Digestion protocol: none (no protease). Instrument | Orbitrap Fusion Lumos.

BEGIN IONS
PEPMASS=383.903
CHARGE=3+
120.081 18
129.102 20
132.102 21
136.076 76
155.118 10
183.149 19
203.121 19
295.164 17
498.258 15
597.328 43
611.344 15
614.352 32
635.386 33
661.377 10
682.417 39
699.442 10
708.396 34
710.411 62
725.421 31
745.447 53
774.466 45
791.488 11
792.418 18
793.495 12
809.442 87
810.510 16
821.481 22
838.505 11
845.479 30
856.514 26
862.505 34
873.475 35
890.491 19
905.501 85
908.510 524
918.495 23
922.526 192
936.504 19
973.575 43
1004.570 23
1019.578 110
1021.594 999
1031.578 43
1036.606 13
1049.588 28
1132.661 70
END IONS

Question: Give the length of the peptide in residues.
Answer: 9 amino acid residues.

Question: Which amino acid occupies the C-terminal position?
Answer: L/I, that is, leucine or isoleucine.

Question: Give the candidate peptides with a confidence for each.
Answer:
  KVMRARLYL: almost certain, 99%

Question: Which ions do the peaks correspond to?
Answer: 132.102 y1 | 295.164 y2 | 635.386 y5 | 791.488 y6 | 922.526 y7 | 1021.594 y8 | 774.466 y6-NH3 | 905.501 y7-NH3 | 1004.570 y8-NH3 | 725.421 b6-NH3 | 838.505 b7-NH3 | 136.076 immonium Y

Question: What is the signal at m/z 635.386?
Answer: At m/z 635.386: y5, corresponding to the last 5 residues (ARLYL), charge 1+.

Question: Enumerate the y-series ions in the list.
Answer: y1, y2, y5, y6, y7 and y8.